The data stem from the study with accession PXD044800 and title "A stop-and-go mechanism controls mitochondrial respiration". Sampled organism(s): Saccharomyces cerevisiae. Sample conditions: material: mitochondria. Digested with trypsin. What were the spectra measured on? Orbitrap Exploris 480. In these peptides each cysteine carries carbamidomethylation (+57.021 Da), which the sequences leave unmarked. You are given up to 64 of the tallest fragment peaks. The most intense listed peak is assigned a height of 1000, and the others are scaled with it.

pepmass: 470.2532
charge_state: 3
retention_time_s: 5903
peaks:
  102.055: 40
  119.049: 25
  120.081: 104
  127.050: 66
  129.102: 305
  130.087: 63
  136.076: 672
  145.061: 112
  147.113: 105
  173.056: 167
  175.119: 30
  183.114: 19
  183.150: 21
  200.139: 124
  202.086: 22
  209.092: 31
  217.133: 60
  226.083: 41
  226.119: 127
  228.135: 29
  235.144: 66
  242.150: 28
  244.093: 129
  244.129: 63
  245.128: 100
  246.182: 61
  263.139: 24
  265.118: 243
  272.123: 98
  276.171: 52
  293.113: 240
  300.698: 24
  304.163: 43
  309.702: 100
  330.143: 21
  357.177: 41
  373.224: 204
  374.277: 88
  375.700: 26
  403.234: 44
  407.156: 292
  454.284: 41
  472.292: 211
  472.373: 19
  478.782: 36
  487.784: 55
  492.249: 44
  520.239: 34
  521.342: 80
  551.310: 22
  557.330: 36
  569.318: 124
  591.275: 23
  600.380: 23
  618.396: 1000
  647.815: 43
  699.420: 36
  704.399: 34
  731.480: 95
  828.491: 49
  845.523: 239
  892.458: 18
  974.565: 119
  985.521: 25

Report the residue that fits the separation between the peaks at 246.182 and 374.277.
The gap comes to 128.095. The residue that fits is lysine (K), residue mass 128.095.

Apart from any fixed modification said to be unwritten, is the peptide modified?
The answer is no.

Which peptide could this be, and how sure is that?
#1 DGVYENIPFKVK	99%

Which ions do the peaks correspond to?
102.055 is immonium E; 120.081 is immonium F; 129.102 is y1-18; 130.087 is y1-17; 136.076 is immonium Y; 145.061 is a2; 147.113 is y1; 173.056 is b2; 200.139 is int NI-28; 217.133 is int PF-28; 226.083 is int EN-18; 228.135 is int NI; 235.144 is int VY-28; 244.093 is int EN; 244.129 is a3; 245.128 is int PF; 246.182 is y2; 263.139 is int VY; 265.118 is int YE-28; 272.123 is b3; 276.171 is int FK; 293.113 is int YE; 309.702 is y5^2; 357.177 is int ENI; 373.224 is int PFK; 374.277 is y3; 407.156 is int YEN; 472.292 is int PFKV; 478.782 is y8-18^2; 487.784 is y8^2; 520.239 is int YENI; 521.342 is y4; 569.318 is y9^2; 618.396 is y5; 731.480 is y6; 828.491 is y7-17; 845.523 is y7; 974.565 is y8

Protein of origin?
Cytochrome c oxidase subunit 8, mitochondrial (COX8, P04039), residues 32 to 43.

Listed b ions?
b2 and b3.